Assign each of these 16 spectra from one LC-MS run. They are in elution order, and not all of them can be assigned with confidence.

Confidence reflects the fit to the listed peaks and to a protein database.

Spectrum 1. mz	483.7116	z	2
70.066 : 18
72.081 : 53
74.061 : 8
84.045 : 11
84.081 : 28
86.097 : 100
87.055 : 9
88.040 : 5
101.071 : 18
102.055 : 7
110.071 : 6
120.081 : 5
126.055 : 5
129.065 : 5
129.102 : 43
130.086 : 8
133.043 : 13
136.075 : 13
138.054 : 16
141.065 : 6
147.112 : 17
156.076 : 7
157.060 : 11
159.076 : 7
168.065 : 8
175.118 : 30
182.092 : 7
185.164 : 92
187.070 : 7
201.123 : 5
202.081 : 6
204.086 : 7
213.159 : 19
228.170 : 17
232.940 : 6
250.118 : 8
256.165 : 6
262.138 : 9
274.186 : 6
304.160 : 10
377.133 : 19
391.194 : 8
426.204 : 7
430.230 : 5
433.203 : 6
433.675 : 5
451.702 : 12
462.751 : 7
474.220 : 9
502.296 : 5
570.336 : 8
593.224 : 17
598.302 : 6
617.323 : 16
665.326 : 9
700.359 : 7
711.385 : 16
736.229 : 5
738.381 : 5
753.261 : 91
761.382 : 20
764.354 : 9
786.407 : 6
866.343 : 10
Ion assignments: {"175.12": "y1 +R", "304.16": "y2 +E", "433.20": "y3 +E", "753.26": "y5 +C[Carbamidomethyl]C[Carbamidomethyl]", "377.13": "y5^2", "866.34": "y6 +I", "433.68": "y6^2", "213.16": "b2 +VI", "736.23": "y5-NH3", "185.16": "a2", "72.08": "imm(V)", "84.05": "imm(E-H2O)", "86.10": "imm(L/I)", "102.06": "imm(E)", "133.04": "imm(C(cam))"}
Matches:
  VIC[Carbamidomethyl]C[Carbamidomethyl]EER at M+1 [almost certain]
Matched intensity: 49%

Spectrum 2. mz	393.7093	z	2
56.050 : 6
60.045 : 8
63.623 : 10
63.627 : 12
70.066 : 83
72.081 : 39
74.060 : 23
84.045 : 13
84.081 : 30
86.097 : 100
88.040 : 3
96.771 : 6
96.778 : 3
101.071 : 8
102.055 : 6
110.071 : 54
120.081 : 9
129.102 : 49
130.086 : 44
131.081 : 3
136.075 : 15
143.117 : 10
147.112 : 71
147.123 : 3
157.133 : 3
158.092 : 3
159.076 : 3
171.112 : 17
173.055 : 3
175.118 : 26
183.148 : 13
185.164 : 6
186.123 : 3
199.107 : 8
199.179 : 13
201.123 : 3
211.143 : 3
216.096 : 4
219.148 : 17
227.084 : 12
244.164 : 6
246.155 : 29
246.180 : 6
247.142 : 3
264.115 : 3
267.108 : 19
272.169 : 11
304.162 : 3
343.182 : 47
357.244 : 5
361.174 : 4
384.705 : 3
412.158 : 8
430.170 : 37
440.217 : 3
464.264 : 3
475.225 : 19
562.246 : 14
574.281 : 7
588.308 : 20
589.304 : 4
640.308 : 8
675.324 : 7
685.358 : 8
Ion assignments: {"175.12": "y1 +R", "246.16": "y2 +A", "475.23": "y4 +NN[Deamidated]", "588.31": "y5 +L", "685.36": "y6 +P", "343.18": "y6^2", "199.11": "b2 +TP", "158.09": "y1-NH3", "74.06": "a1", "171.11": "a2", "384.71": "precursor-H2O^2", "70.07": "imm(P)", "86.10": "imm(L/I)"}
Matches:
  TPLNN[Deamidated]AR [more likely than not]
  TPLN[Deamidated]NAR [less likely]
These differ only in where the modification sits.

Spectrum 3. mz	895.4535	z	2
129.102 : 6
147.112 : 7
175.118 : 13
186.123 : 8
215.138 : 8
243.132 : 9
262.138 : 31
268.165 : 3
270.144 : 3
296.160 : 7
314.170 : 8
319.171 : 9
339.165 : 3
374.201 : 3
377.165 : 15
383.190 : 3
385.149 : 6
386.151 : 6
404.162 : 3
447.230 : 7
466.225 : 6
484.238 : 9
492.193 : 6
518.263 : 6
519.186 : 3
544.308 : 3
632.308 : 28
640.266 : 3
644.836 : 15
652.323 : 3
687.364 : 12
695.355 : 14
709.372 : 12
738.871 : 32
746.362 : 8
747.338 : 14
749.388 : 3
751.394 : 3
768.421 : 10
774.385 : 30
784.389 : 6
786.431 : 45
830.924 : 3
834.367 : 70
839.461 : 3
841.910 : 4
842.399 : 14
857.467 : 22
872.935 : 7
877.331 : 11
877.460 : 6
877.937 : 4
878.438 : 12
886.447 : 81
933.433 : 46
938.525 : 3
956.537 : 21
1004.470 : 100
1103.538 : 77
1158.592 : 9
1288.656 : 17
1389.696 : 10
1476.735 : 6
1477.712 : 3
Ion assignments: {"175.12": "y1 +R", "319.17": "y3 +GS", "447.23": "y4 +Q", "518.26": "y5 +A", "632.31": "y6 +N", "747.34": "y7 +D", "834.37": "y8 +S", "933.43": "y9 +V", "1004.47": "y10 +A", "1103.54": "y11 +V", "1288.66": "y12 +K[Carbamidomethyl]", "644.84": "y12^2", "1389.70": "y13 +T", "695.36": "y13^2", "1476.74": "y14 +S", "738.87": "y14^2", "774.39": "y15^2 +A", "830.92": "y16^2 +L", "243.13": "b2 +EL", "314.17": "b3 +A", "687.36": "b6 +STK[Carbamidomethyl]", "786.43": "b7 +V", "857.47": "b8 +A", "956.54": "b9 +V", "1158.59": "b11 +SD", "296.16": "b3-H2O", "383.19": "b4-H2O", "484.24": "b5-H2O", "768.42": "b7-H2O", "839.46": "b8-H2O", "938.53": "b9-H2O", "215.14": "a2", "886.45": "precursor-H2O^2", "374.20": "int STK[Carbamidomethyl]"}
Matches:
  ELASTK[Carbamidomethyl]VAVSDNAQGSR [highly likely]
Matched intensity: 78%

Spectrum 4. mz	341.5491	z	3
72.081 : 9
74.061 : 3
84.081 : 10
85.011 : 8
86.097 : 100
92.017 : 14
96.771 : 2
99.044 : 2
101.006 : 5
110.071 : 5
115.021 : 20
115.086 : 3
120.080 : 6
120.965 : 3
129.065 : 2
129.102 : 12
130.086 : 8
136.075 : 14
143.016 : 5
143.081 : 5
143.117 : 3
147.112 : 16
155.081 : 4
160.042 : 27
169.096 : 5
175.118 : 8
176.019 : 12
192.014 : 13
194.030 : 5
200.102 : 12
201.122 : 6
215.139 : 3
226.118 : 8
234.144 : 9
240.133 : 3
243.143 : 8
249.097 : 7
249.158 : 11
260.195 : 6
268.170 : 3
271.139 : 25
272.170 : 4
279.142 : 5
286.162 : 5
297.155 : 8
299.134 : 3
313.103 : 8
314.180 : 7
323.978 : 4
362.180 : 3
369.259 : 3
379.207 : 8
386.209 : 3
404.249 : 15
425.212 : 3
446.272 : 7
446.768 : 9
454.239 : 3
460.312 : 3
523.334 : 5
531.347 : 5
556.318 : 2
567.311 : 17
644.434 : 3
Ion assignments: {"175.12": "y1 +R", "272.17": "y2 +P", "386.21": "y3 +N", "556.32": "y5 +GL", "369.26": "b3 +RVL", "523.33": "b5 +PG", "120.08": "b2-NH3^2", "72.08": "imm(V)", "86.10": "imm(L/I)"}
Matches:
  RVLPGLNPR at M+1 [more likely than not]

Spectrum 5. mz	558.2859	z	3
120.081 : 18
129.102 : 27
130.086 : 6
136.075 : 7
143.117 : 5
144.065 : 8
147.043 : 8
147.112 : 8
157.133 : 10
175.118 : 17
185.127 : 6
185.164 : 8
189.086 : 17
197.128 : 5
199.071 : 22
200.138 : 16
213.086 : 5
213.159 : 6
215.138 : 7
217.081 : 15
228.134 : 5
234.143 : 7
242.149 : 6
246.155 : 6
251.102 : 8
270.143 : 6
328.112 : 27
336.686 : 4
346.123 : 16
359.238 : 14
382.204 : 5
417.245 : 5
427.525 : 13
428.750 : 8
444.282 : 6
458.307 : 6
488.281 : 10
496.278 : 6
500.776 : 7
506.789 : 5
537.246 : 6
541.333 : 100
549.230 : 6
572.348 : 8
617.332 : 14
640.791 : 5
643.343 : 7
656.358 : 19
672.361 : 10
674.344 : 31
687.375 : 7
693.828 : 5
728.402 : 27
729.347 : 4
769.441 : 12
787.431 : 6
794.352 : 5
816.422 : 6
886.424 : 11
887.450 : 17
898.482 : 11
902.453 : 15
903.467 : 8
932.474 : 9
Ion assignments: {"175.12": "y1 +R", "417.25": "y3 +IE", "488.28": "y4 +A", "617.33": "y5 +E", "674.34": "y6 +G", "787.43": "y7 +L", "902.45": "y8 +D", "643.34": "b5", "886.42": "b7 +QD", "270.14": "b2-NH3"}
Matches:
  [Carbamidomethyl]-TKVEQQDLGEAIER [about even]
  TK[Carbamidomethyl]VEQQDLGEAIER [less likely]
These differ only in where the modification sits.

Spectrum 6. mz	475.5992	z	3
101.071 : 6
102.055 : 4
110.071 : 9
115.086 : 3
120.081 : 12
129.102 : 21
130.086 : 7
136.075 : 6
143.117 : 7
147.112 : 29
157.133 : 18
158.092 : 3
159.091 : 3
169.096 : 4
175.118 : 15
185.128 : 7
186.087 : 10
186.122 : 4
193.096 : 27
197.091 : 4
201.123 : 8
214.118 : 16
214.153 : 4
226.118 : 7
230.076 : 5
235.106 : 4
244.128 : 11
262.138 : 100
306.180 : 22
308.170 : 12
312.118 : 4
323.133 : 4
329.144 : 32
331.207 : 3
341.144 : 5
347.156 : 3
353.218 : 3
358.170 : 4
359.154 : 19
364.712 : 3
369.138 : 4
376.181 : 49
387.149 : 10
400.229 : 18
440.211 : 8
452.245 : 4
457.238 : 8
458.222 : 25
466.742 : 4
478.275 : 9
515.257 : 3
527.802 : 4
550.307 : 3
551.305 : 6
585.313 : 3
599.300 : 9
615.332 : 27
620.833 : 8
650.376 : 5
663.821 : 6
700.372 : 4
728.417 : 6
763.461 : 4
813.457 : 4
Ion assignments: {"175.12": "y1 +R", "400.23": "y3 +PQ", "515.26": "y4 +D", "700.37": "y5 +K[Carbamidomethyl]", "813.46": "y6 +L", "527.80": "y9^2 +AGL", "585.31": "y10^2 +D", "620.83": "y11^2 +A", "185.13": "b2 +AL", "158.09": "y1-NH3", "157.13": "a2", "101.07": "imm(Q)"}
Matches:
  ALADAGLLK[Carbamidomethyl]DPQR [about even]

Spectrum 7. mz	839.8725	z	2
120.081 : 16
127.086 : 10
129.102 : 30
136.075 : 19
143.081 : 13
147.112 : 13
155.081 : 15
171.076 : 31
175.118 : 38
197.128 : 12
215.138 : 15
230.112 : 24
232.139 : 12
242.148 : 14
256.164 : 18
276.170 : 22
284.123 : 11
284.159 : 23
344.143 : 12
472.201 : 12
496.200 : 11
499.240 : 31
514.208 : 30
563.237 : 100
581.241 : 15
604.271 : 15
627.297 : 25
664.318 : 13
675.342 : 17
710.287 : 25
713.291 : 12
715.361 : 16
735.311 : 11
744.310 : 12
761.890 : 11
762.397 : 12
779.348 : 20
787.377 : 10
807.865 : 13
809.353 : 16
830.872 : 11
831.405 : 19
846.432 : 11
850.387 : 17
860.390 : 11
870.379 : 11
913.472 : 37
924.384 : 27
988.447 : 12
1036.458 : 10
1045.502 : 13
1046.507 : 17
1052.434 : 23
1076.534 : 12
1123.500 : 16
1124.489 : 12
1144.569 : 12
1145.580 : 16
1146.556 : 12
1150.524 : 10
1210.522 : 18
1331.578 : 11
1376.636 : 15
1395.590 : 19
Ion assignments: {"175.12": "y1 +R", "664.32": "y5", "779.35": "y6 +N[Deamidated]", "850.39": "y7 +A", "1036.46": "y8 +W", "1123.50": "y9 +S", "1210.52": "y10 +S", "1395.59": "y12 +GQ", "155.08": "b2 +GP", "284.12": "b3 +E", "127.09": "a2", "807.87": "precursor-CH4SO^2", "830.87": "precursor-H2O^2"}
Matches:
  GPEGQSSWAN[Deamidated]GWVM[Oxidation]R [more likely than not]
  GPEGQSSWAN[Deamidated]GW[Oxidation]VMR [less likely]
These differ only in where the modification sits.

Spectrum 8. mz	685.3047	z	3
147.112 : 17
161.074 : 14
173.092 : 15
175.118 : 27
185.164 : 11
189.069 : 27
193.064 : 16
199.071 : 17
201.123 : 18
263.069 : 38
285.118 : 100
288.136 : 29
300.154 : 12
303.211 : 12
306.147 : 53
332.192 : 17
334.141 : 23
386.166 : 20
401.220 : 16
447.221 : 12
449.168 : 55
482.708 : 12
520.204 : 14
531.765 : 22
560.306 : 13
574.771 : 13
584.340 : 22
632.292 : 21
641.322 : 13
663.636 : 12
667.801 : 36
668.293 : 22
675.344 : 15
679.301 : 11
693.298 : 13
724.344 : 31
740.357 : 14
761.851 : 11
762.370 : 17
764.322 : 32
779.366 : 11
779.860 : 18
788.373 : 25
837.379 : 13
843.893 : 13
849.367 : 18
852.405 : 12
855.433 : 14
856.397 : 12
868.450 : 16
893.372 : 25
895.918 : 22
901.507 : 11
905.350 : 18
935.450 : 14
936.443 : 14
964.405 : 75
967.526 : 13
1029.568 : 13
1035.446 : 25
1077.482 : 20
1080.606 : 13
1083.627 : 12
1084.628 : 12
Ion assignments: {"147.11": "y1 +K", "303.21": "y2 +R", "693.30": "y5 +C[Carbamidomethyl]DD", "764.32": "y6 +A", "893.37": "y7 +E", "964.41": "y8 +A", "482.71": "y8^2", "1035.45": "y9 +A", "574.77": "y10^2 +L", "632.29": "y11^2 +D", "667.80": "y12^2 +A", "724.34": "y13^2 +L", "788.37": "y14^2 +Q", "852.41": "y15^2 +Q", "895.92": "y16^2 +S", "263.07": "b2 +M[Oxidation]D", "905.35": "b8", "401.22": "y3-NH3", "779.37": "y14-H2O^2", "779.86": "y14-NH3^2", "843.89": "y15-NH3^2", "199.07": "b2-CH4SO", "663.64": "precursor-CH4SO^3", "679.30": "precursor-NH3^3", "300.15": "int LAD"}
Matches:
  M[Oxidation]DSQQLADLAAEAC[Carbamidomethyl]DDRK at M+1 [almost certain]
Matched intensity: 40%

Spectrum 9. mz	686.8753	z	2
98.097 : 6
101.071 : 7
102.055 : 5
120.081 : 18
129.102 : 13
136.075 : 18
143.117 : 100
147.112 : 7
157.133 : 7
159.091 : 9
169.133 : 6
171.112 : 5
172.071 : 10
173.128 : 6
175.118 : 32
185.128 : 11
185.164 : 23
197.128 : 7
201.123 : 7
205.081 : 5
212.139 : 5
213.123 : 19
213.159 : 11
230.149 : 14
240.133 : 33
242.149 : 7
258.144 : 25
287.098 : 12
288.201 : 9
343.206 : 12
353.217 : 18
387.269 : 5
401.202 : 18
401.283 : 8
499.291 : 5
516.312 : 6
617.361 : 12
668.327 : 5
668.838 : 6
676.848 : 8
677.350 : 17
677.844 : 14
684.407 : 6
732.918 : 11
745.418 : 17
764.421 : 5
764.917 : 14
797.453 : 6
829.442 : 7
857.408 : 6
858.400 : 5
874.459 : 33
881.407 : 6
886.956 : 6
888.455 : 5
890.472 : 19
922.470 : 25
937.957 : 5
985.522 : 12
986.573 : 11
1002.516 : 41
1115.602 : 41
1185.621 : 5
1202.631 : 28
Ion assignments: {"175.12": "y1 +R", "288.20": "y2 +I", "401.28": "y3 +I", "516.31": "y4 +D", "617.36": "y5 +T", "745.42": "y6 +Q", "874.46": "y7 +E", "1002.52": "y8 +Q", "1115.60": "y9 +L", "1202.63": "y10 +S", "171.11": "b1 +[Carbamidomethyl]-L", "258.14": "b2 +S", "499.29": "b4 +LQ", "240.13": "b2-H2O", "353.22": "b3-H2O", "143.12": "a1", "230.15": "a2", "173.13": "int SL-CO", "201.12": "int SL", "242.15": "int LQ", "101.07": "imm(Q)", "102.06": "imm(E)"}
Matches:
  [Carbamidomethyl]-LSLQEQTDIIR [highly likely]
Matched intensity: 52%

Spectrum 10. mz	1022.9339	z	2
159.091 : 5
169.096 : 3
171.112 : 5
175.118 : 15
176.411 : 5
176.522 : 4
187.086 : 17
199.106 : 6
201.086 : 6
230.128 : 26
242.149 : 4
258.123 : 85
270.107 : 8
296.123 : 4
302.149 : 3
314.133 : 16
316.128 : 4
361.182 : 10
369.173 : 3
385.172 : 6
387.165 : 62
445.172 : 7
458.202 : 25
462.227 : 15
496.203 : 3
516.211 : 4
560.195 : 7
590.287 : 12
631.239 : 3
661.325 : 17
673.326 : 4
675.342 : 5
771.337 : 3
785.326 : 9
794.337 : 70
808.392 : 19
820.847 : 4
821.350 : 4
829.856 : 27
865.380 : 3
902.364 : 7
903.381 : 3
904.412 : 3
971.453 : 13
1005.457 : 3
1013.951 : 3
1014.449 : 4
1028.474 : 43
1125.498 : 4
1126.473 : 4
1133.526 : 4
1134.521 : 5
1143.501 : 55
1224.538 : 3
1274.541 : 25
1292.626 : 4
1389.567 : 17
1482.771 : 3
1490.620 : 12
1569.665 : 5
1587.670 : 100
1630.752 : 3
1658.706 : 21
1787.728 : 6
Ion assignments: {"175.12": "y1 +R", "361.18": "y3 +GE", "462.23": "y4 +T", "590.29": "y5 +Q", "661.33": "y6 +A", "808.39": "y7 +F", "971.45": "y8 +Y", "1028.47": "y9 +G", "1143.50": "y10 +N[Deamidated]", "1274.54": "y11 +M", "1389.57": "y12 +D", "1490.62": "y13 +T", "1587.67": "y14 +P", "794.34": "y14^2", "1658.71": "y15 +A", "829.86": "y15^2", "258.12": "b2 +AW", "387.17": "b3 +E", "458.20": "b4 +A", "902.36": "b8", "1125.50": "y10-H2O", "1126.47": "y10-NH3", "1569.67": "y14-H2O", "785.33": "y14-H2O^2", "820.85": "y15-H2O^2", "821.35": "y15-NH3^2", "230.13": "a2", "169.10": "int AP", "171.11": "int PT-CO", "199.11": "int PT", "201.09": "int EA", "296.12": "int PTD-H2O", "314.13": "int PTD", "316.13": "int WE", "385.17": "int APTD", "445.17": "int PTDM", "159.09": "imm(W)"}
Matches:
  AWEAPTDMN[Deamidated]GYFAQTGER [almost certain]
Matched intensity: 86%

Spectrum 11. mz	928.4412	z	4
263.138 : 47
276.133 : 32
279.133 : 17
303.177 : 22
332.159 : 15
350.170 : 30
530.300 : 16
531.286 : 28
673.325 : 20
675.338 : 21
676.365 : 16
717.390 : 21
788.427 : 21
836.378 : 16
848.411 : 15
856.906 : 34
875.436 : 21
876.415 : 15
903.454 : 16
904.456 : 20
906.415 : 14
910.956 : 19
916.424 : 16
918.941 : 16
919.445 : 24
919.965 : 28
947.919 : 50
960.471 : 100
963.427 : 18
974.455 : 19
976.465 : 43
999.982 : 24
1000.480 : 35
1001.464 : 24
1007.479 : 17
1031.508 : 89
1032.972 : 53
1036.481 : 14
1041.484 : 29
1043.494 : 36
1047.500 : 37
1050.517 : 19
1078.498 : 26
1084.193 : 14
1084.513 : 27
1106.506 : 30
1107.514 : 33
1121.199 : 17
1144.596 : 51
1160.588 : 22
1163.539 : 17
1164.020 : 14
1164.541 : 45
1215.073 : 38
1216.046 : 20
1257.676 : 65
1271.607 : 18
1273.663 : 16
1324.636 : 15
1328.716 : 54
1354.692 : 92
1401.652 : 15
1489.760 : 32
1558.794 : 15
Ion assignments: {"530.30": "y6", "1050.52": "y11", "999.98": "y20^2", "1043.49": "y21^2 +S", "1107.51": "y22^2 +Q", "1164.54": "y23^2 +N", "1215.07": "y24^2 +T", "1271.61": "y25^2 +L", "974.46": "y28^3 +DYT", "1007.48": "y29^3 +V", "1084.19": "y31^3 +ET", "848.41": "y9-NH3", "673.33": "b6-H2O", "1000.48": "y20^2+i"}
Matches:
  ALFQ[Deamidated]ETVDYTLTNQSGGDFHGQHLANTSFAGAVGR [about even]
  ALFQETVDYTLTNQSGGDFHGQHLANTSFAGAVGR at M+1 [less likely]
A deamidated peptide is hard to tell from a heavier isotope of the unmodified one.

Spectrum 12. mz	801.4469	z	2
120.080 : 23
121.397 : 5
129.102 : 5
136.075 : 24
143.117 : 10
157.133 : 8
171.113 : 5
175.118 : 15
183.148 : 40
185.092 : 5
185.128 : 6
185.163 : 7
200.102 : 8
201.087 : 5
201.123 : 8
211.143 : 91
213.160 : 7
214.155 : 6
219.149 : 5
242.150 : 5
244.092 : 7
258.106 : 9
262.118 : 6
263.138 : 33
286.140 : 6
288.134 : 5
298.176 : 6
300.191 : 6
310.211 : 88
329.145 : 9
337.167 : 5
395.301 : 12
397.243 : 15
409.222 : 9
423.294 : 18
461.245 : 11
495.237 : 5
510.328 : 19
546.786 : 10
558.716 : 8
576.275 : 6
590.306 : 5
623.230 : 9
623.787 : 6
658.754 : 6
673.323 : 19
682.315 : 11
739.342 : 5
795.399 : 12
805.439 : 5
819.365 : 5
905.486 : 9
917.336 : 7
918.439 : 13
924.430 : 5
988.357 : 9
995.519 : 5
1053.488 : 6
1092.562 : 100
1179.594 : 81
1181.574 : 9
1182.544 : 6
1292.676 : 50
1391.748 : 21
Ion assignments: {"175.12": "y1 +R", "409.22": "y3 +FS", "682.32": "y6 +SAD", "795.40": "y7 +L", "995.52": "y9 +SI", "1092.56": "y10 +P", "546.79": "y10^2", "1179.59": "y11 +S", "590.31": "y11^2", "1292.68": "y12 +I", "1391.75": "y13 +V", "211.14": "b2 +PL", "310.21": "b3 +V", "423.29": "b4 +I", "510.33": "b5 +S", "183.15": "a2", "395.30": "a4", "185.09": "int SP", "185.16": "int LV-CO", "201.12": "int IS", "213.16": "int LV", "298.18": "int ISP", "300.19": "int VIS", "397.24": "int VISP", "120.08": "imm(F)"}
Matches:
  PLVISPSILSADFSR [almost certain]
Matched intensity: 68%

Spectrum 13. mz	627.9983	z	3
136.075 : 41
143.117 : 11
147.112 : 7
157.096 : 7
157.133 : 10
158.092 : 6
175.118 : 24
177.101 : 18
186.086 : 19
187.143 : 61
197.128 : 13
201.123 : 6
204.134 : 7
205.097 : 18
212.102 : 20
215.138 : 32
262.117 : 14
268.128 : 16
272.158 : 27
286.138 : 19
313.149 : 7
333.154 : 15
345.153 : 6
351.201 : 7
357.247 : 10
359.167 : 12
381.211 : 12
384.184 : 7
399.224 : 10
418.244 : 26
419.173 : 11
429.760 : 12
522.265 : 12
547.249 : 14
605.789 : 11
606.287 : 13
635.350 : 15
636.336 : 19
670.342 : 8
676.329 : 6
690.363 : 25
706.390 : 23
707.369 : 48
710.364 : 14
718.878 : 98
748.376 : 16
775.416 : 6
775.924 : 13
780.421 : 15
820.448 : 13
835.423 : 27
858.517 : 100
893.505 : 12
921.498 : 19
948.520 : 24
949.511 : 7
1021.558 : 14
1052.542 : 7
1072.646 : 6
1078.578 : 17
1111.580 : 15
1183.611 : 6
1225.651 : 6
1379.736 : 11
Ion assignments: {"147.11": "y1 +K", "780.42": "y6", "893.51": "y7 +L", "1021.56": "y8 +Q", "1078.58": "y9 +G", "1225.65": "y10 +F", "670.34": "y11^2 +N", "718.88": "y12^2 +P", "775.42": "y13^2 +L", "333.15": "b4", "710.36": "y12-NH3^2"}
Matches:
  AGFGLPNFGQLTEAFK[Carbamidomethyl]K [about even]
  AGFGLPNFGQLTEAFKK[Carbamidomethyl] [less likely]
  AGFGLPNFGQLTE[Carbamidomethyl]AFKK [less likely]
These differ only in where the modification sits.

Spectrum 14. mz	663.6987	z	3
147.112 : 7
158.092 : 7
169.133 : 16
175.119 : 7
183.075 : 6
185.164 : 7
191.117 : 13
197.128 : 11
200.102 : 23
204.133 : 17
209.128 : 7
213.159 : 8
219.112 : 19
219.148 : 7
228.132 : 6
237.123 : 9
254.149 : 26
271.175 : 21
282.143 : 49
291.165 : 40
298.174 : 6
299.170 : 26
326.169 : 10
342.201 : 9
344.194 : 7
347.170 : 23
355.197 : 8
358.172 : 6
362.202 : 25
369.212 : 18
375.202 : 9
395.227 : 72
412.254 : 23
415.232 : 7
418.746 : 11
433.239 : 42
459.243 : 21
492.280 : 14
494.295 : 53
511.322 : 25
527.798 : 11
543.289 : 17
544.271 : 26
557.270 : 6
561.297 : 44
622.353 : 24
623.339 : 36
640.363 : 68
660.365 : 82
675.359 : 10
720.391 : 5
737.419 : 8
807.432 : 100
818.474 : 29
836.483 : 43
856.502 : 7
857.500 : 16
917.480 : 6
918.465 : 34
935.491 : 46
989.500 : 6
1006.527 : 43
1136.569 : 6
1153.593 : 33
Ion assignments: {"147.11": "y1 +K", "204.13": "y2 +G", "291.17": "y3 +S", "362.20": "y4 +A", "433.24": "y5 +A", "561.30": "y6 +Q", "660.37": "y7 +V", "807.43": "y8 +F", "935.49": "y9 +Q", "1006.53": "y10 +A", "1153.59": "y11 +F", "675.36": "y13^2 +PV", "299.17": "b2 +[Carbamidomethyl]-QI", "412.25": "b3 +L", "511.32": "b4 +V", "640.36": "b5 +E", "737.42": "b6 +P", "836.48": "b7 +V", "344.19": "y4-H2O", "415.23": "y5-H2O", "543.29": "y6-H2O", "544.27": "y6-NH3", "917.48": "y9-H2O", "918.47": "y9-NH3", "459.24": "y9-H2O^2", "989.50": "y10-NH3", "1136.57": "y11-NH3", "282.14": "b2-NH3", "395.23": "b3-NH3", "494.30": "b4-NH3", "622.35": "b5-H2O", "623.34": "b5-NH3", "720.39": "b6-NH3", "818.47": "b7-H2O", "158.09": "a1", "271.18": "a2", "169.13": "int PV-CO", "185.16": "int LV-CO", "191.12": "int FA-CO", "197.13": "int PV", "200.10": "int AQ", "213.16": "int LV", "219.11": "int FA", "228.13": "int VQ", "326.17": "int VEP", "342.20": "int LVE", "347.17": "int FAQ", "358.17": "int QAAS", "375.20": "int QFV"}
Matches:
  [Carbamidomethyl]-QILVEPVFAQFVQAASGK [about even]

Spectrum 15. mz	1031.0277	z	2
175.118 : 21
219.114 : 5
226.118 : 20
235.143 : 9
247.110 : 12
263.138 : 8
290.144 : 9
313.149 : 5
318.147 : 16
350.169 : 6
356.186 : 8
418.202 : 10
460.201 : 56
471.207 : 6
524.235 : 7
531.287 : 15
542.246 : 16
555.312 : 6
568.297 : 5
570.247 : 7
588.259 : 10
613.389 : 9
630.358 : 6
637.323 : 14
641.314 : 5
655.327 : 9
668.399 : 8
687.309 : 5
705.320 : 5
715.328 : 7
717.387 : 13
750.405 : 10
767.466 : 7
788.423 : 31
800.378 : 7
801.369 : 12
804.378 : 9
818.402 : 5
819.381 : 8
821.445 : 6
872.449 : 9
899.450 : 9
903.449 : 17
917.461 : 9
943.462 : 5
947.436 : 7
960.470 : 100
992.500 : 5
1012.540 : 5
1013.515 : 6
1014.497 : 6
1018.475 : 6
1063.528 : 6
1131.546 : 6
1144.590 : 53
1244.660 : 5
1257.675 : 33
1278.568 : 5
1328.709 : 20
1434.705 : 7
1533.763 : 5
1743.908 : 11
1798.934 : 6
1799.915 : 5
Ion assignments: {"992.50": "y8", "1063.53": "y9 +A", "1434.71": "y12 +EEI", "1533.76": "y13 +V", "1743.91": "y15 +PI", "872.45": "y15^2", "247.11": "b2 +M[Oxidation]V", "318.15": "b3 +A", "219.11": "a2"}
Matches:
  M[Oxidation]VAPIVEEIAKEFDGQIK[Formyl] [less likely]
  M[Oxidation]VAPIVEEIAK[Formyl]EFDGQIK [less likely]
These differ only in where the modification sits.

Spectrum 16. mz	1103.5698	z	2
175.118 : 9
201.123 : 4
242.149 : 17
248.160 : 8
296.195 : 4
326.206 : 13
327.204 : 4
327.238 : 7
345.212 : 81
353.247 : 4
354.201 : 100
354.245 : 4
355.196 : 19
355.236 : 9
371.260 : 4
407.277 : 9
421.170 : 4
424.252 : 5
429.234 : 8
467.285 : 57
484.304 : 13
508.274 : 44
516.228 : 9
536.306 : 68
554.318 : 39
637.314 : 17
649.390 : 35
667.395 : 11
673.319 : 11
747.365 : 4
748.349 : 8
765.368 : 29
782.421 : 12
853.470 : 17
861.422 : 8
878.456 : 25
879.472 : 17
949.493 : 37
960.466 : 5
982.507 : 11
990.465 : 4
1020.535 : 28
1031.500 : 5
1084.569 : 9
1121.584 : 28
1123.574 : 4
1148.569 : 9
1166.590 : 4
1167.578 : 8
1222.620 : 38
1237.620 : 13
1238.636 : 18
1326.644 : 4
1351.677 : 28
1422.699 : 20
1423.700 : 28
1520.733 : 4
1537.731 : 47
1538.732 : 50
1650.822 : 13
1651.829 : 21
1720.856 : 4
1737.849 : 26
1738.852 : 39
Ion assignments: {"248.16": "y2 +TK", "345.21": "y3 +P", "508.27": "y4 +Y", "637.31": "y5 +E", "765.37": "y6 +Q", "878.46": "y7 +L", "949.49": "y8 +A", "1020.54": "y9 +A", "1121.58": "y10 +T", "1222.62": "y11 +T", "1351.68": "y12 +E", "1422.70": "y13 +A", "1537.73": "y14 +D", "1650.82": "y15 +L", "1737.85": "y16 +S", "982.51": "y18^2 +LL", "242.15": "b3 +LAG", "355.24": "b4 +L", "1084.57": "b11", "327.20": "y3-H2O", "747.37": "y6-H2O", "748.35": "y6-NH3", "861.42": "y7-NH3", "1520.73": "y14-NH3", "1720.86": "y16-NH3", "327.24": "a4", "201.12": "int LS", "421.17": "int QEY", "429.23": "int LSLD", "1423.70": "y13+i", "1538.73": "y14+i", "1651.83": "y15+i", "1738.85": "y16+i"}
Matches:
  LAGLLSLDAETTAALQEYPTK at M+1 [highly likely]
Matched intensity: 57%

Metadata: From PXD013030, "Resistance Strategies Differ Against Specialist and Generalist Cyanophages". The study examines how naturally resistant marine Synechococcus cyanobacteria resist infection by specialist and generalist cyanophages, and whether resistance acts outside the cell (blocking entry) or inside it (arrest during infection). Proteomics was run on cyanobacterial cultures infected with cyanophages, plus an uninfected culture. Recorded for this sample: organism: Synechococcus; treatment: cyanophage infection. Proteins were cut into peptides with trypsin. Instrument and fragmentation method: Q Exactive, HCD.